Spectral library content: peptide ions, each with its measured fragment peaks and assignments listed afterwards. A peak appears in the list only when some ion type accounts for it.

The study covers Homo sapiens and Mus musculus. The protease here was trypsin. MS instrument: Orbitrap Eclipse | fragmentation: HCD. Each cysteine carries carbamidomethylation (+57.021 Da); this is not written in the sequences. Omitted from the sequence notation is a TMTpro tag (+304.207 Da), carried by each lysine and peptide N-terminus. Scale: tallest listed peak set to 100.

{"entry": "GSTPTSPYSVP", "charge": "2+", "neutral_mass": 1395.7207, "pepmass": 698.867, "peak_mz": [136.075,157.097,185.092,215.139,233.128,251.102,261.123,305.214,330.145,348.155,362.236,421.273,431.257,449.268,522.320,532.305,550.315,629.358,720.420,730.404,748.415,807.452,817.436,835.447,1095.562,1164.583], "rel_int": [7,3,5,2,32,4,13,3,89,12,7,2,2,17,12,18,100,2,9,16,37,19,48,67,2,9], "label": ["imm Y","internal SP-CO","internal SP","y2","internal PY-CO","internal YS","internal PY","intact tag","internal SPY-H2O","internal SPY","b1","a2","b2-H2O","b2","a3","b3-H2O","b3","b4-H2O","a5","b5-H2O","b5","a6","b6-H2O","b6","b8","b9-H2O"]}
Confidence: 99%

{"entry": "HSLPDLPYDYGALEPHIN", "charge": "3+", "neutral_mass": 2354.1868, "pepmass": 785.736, "peak_mz": [136.076,185.092,207.124,213.087,221.640,223.155,233.129,235.119,251.150,256.151,261.123,265.156,279.098,280.166,298.176,305.215,312.693,321.699,326.171,336.119,346.151,348.203,364.162,376.151,383.204,407.156,414.279,427.738,442.274,463.230,480.257,501.311,511.295,529.306,614.395,624.379,642.390,667.273,850.442,854.469,939.558,967.553,1013.504], "rel_int": [19,11,15,63,19,8,36,100,14,27,10,37,6,9,9,16,17,17,17,6,6,21,7,55,25,7,20,43,53,16,61,10,35,89,26,32,81,8,8,59,8,18,7], "label": ["imm Y","internal PD-CO","internal PH-CO","internal PD","b1 2+","internal HI-CO","internal PY-CO","internal PH","internal HI","b2-H2O 2+","internal PY","b2 2+","internal YD","internal SLP-H2O","internal SLP","intact tag","b3-H2O 2+","b3 2+","internal LPD","internal DYG","internal EPH-H2O","internal PHI","internal EPH","internal PYD","y3","internal DYGA","a1","b5 2+","b1","y4-NH3","y4","a2","b2-H2O","b2","a3","b3-H2O","b3","internal PYDYGA","y8","b5","a6","b6","y9"]}
Confidence: 99%